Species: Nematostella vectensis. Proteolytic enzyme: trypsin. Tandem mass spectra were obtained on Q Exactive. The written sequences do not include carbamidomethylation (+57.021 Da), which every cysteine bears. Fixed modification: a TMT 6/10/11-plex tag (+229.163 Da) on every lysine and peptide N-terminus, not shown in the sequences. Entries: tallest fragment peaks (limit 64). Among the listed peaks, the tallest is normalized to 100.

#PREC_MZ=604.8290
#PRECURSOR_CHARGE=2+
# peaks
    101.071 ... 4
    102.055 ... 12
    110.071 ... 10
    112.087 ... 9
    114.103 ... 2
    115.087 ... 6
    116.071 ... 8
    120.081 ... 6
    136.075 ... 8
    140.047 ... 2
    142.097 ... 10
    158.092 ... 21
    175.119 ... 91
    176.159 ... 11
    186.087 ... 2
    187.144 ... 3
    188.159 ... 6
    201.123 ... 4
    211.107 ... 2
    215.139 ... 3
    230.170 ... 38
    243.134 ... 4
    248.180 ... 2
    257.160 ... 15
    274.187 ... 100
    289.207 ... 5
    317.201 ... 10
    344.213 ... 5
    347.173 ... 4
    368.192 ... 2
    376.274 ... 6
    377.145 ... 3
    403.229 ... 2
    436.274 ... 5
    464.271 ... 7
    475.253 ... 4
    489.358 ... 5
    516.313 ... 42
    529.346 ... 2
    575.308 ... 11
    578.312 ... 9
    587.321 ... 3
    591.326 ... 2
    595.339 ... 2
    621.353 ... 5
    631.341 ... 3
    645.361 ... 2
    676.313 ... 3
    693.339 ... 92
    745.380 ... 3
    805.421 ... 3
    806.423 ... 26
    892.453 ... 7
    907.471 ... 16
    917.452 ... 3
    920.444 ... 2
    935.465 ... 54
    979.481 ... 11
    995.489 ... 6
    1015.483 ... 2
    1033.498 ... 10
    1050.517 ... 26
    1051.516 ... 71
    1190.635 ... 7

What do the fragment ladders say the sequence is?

The precursor m/z of 604.8290 at charge 2+ translates to a neutral mass of 1207.643 Da.

For the y series, read from the C-terminus and start from water plus a proton (19.018):
y1 175.119: +156.101 = R
y2 274.187: +99.068 = V
y3 403.229: +129.042 = E
y4 516.313: +113.084 = L/I
y5 631.341: +115.028 = D
y6 745.380: +114.039 = N
y7 892.453: +147.073 = F
Delta (MH+ - last y): 316.20 = S with the terminal +229.16

Take a proton (1.007) as the start and read the b series from the N-terminus:
b1 317.201: +316.194 = S with the terminal +229.16
b2 464.271: +147.070 = F
b3 578.312: +114.041 = N
b4 693.339: +115.027 = D
b5 806.423: +113.084 = L/I
b6 935.465: +129.042 = E
MH+ minus water minus the last b ion: 255.18 = a gap that could be R + V

matched_peptide = SFNDLEVR; calculated_mass = 1207.640 Da. Caveat: nothing in these steps tells L from I.

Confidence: high
Peak annotations: 175.119 y1 | 274.187 y2 | 403.229 y3 | 516.313 y4 | 631.341 y5 | 745.380 y6 | 892.453 y7 | 317.201 b1 | 464.271 b2 | 578.312 b3 | 693.339 b4 | 806.423 b5 | 935.465 b6 | 158.092 y1-NH3 | 257.160 y2-NH3 | 676.313 b4-NH3 | 917.452 b6-H2O | 289.207 a1 | 436.274 a2 | 907.471 a6 | 215.139 int(LE-CO) | 243.134 int(LE) | 377.145 int(FND) | 102.055 Imm-E | 112.087 Imm-R-NH3 | 120.081 Imm-F | 230.170 cleaved tag